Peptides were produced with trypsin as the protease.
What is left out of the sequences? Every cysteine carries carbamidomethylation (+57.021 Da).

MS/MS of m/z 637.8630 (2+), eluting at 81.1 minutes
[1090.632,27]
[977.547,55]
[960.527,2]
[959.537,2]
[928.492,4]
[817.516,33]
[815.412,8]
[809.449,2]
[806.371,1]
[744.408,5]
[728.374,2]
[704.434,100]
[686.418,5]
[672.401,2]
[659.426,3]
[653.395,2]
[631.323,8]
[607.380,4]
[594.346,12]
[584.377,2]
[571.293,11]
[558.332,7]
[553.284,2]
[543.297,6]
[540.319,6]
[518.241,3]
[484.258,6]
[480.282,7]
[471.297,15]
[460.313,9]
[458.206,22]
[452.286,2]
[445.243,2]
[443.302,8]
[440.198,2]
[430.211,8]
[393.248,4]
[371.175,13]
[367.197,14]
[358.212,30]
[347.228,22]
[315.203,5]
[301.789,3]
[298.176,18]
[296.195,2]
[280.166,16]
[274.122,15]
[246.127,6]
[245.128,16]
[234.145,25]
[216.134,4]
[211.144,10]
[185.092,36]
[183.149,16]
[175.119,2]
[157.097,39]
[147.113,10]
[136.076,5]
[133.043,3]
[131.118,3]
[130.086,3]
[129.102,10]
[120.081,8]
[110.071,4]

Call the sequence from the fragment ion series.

The precursor has m/z 637.8630 and charge 2+, which gives a neutral mass of 1273.711 Da.

y series (read from the C-terminus; start 19.018, water plus a proton):
y1 147.113: +128.095 = K
y2 234.145: +87.032 = S
y3 347.228: +113.083 = L/I
y4 460.313: +113.085 = L/I
y5 607.380: +147.067 = F
y6 704.434: +97.054 = P
y7 817.516: +113.082 = L/I
y8 977.547: +160.031 = C(+57.02)
y9 1090.632: +113.085 = L/I
What remains between the final y ion and the whole peptide (MH+)? 184.09 = possibly P + S (order not shown)

b series (read from the N-terminus; start 1.007, a proton):
b2 185.092: +184.085 = possibly P + S (order not shown)
b3 298.176: +113.084 = L/I
b4 458.206: +160.030 = C(+57.02)
b5 571.293: +113.087 = L/I
b7 815.412: +244.119 = possibly F + P, or L/I + M (order not shown)
b8 928.492: +113.080 = L/I
Interval from the last b ion to the full peptide (MH+ less H2O): 328.22 = a gap that this step does not resolve

Sequence with mass gaps: <gap 184.085>LCLPFLLSK. Read L as L or I.

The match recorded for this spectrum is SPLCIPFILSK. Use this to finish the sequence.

- SP: calculated 184.085, observed 184.085
The peptide's calculated mass is 1273.710 Da.

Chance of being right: 0.99
Interpreted peaks:
y1	147.113
y2	234.145
y3	347.228
y4	460.313
y5	607.380
y6	704.434
y7	817.516
y8	977.547
y9	1090.632
y10^2	594.346
b2	185.092
b3	298.176
b4	458.206
b5	571.293
b7	815.412
b8	928.492
y1-18	129.102
y1-17	130.086
y2-18	216.134
y6-18	686.418
y8-18	959.537
y8-17	960.527
b3-18	280.166
b4-18	440.198
b5-18	553.284
a2	157.097
a4	430.211
a5	543.297
internal PL-28	183.149
internal PL	211.144
internal PF	245.128
internal LC-28	246.127
internal LC	274.122
internal IPF	358.212
internal PLC	371.175
internal IPFI	471.297
internal PLCI	484.258
internal CIPF	518.241
internal PLCIPF	728.374
imm. F	120.081
imm. C(cam)	133.043